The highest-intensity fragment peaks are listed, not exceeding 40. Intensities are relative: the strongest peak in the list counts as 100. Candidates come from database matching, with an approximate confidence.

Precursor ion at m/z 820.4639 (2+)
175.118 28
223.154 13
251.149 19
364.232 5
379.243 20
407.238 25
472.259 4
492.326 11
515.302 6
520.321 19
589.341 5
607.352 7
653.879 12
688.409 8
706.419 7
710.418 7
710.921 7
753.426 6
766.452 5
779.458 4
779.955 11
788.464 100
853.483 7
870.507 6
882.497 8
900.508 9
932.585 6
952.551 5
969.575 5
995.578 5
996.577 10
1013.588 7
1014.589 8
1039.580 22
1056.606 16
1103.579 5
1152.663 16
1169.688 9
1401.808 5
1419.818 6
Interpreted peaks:
y1	175.118
internal-LHL	364.232
a4	379.243
b4	407.238
a5	492.326
y4-CH4SO	515.302
b5	520.321
b6-H2O	589.341
b6	607.352
b7-H2O	688.409
b7	706.419
precursor-CH4SO++	788.464
y7-CH4SO	870.507
b9	932.585
y8-CH4SO	969.575
y9-CH4SO	1056.606
y9-NH3	1103.579
y10-CH4SO	1169.688
b13-CH4SO	1401.808
Top candidate: GVLHLSVLIETM[Oxidation]RR
Certainty: 0.90
Elemental formula: C71H126N22O20S | Calculated monoisotopic mass: 1638.9239 Da | Cleavages seen: 6 of 13 | Source protein: Large ribosomal subunit assembly factor BipA (bipA, A5FA32) | Position in protein: 360-373 | Stretches of unproven order: G1-H4, E10-R13

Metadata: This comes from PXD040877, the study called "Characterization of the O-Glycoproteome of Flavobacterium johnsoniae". This one is from Flavobacterium johnsoniae UW101. Conditions of this sample: strain: UW101; material: soluble fraction; extract: SDS-PAGE gel bands, trypsin digest. Digestion protease: trypsin. The data come from Orbitrap Fusion Lumos.